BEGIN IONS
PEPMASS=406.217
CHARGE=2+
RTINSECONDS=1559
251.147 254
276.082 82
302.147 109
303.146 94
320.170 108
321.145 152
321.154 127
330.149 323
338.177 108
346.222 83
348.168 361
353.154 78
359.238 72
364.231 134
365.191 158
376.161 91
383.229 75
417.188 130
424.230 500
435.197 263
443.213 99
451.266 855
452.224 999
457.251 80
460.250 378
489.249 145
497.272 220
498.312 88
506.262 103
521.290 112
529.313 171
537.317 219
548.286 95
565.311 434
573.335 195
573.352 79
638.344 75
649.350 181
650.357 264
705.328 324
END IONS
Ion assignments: {"y4": 497.27, "b4": 452.22, "b5": 565.31, "b4-NH3": 435.20, "b5-NH3": 548.29, "a4": 424.23, "a5": 537.32, "int NIH": 365.19}
Peptide: SNIHIID
Chance of being right: 0.95
Molecular formula: C35H58N10O12
Share of listed intensity explained: 34%
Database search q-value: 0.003
Peptide ends: one end was not made by the enzyme
Residues the ladder does not order: S1-I3, I6-D7

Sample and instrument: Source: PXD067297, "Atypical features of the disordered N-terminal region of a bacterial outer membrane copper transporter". The sample was taken from Caulobacter vibrioides NA1000. Sample conditions: strain: NA1000; medium: PYE. Enzymatic digestion was performed using trypsin. Instrument of acquisition: timsTOF Pro.